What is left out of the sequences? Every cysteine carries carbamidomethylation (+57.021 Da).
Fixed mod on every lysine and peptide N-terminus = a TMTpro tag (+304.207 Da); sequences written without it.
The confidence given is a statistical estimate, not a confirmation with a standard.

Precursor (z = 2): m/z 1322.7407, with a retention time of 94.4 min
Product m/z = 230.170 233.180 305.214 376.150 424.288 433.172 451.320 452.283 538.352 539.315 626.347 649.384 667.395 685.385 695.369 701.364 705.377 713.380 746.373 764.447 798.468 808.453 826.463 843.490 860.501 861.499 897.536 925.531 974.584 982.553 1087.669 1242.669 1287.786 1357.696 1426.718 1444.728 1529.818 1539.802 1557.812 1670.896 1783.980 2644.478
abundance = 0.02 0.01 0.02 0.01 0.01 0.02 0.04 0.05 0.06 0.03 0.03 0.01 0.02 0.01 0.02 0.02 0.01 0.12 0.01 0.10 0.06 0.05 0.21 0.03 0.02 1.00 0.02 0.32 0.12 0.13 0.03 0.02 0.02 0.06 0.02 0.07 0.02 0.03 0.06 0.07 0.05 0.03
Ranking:
* FSSSIVGPYDSIILPPESK | 0.99
Modified residues: only the fixed ones | Precursor error: +0.4 ppm | Share of listed intensity explained: 97% | Cleavages seen: 17 of 18 | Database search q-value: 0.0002 | Protein: Oxaloacetate tautomerase Fahd2a, mitochondrial (Fahd2a, B2RYW9) | Order not shown by the fragments: P8-Y9
Peak annotations:
- tag ion, 305.214
- internal PYD, 376.150
- a1, 424.288
- internal GPYD, 433.172
- y1, 451.320
- b1, 452.283
- y2, 538.352
- b2, 539.315
- b3, 626.347
- y3-18, 649.384
- y3, 667.395
- a4, 685.385
- b4-18, 695.369
- b4, 713.380
- y4, 764.447
- a5, 798.468
- b5-18, 808.453
- b5, 826.463
- y5-18, 843.490
- y5, 861.499
- a6, 897.536
- b6, 925.531
- y6, 974.584
- b7, 982.553
- y7, 1087.669
- b9, 1242.669
- y9, 1287.786
- b10, 1357.696
- b11-18, 1426.718
- b11, 1444.728
- a12, 1529.818
- b12-18, 1539.802
- b12, 1557.812
- b13, 1670.896
- b14, 1783.980
- precursor, 2644.478

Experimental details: The origin of the sample is Rattus norvegicus. Sample conditions: material: hippocampus; time: aged (70 weeks old at start); tmt mix: ethanol gavage and water gavage rats; fraction: 9. Protease used: trypsin. Measurements were performed with Q Exactive HF as the instrument.